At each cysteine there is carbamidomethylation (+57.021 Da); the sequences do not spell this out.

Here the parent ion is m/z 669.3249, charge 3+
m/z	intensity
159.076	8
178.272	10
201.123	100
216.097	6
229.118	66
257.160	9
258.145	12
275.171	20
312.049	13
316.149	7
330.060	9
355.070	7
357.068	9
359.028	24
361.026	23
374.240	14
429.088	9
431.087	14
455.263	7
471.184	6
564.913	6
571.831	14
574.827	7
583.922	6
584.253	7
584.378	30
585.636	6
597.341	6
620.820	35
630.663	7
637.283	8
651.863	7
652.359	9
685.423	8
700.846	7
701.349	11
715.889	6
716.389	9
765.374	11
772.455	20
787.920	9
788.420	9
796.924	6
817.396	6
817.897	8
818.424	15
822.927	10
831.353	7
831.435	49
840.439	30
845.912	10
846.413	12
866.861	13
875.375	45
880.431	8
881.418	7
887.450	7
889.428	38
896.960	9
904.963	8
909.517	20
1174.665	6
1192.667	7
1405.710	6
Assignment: VESGSQQT(ph)SIHSTPIVQK, probability 50%; VESGSQQTS(ph)IHSTPIVQK, probability 30%; VESGS(ph)QQTSIHSTPIVQK, probability 15%
Measured neutral mass: 2004.953 Da
Peak labels for the leading candidate: a2 = 201.123, internal SQ = 216.097, b2 = 229.118, y2-18 = 257.160, y2-17 = 258.145, y2 = 275.171, b3 = 316.149, y3 = 374.240, y8(2+) = 455.263, y5 = 584.378, y6 = 685.423, y12-18(2+) = 700.846, y12-18(2+)+i = 701.349, y13-17(2+) = 765.374, y7 = 772.455, y15-98(2+) = 796.924, y14(2+) = 817.396, y14(2+)+i = 817.897, y16-98(2+) = 840.439, y15(2+) = 845.912, y15(2+)+i = 846.413, y16(2+) = 889.428, y17-98(2+) = 904.963, y8 = 909.517, y11-98 = 1192.667

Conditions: Species listed for the study: Saccharomyces cerevisiae and Homo sapiens. Recorded for this sample: extract: phosphopeptides (Fe(III)-IMAC enrichment). The experiment used Orbitrap Fusion Lumos as its mass spectrometer.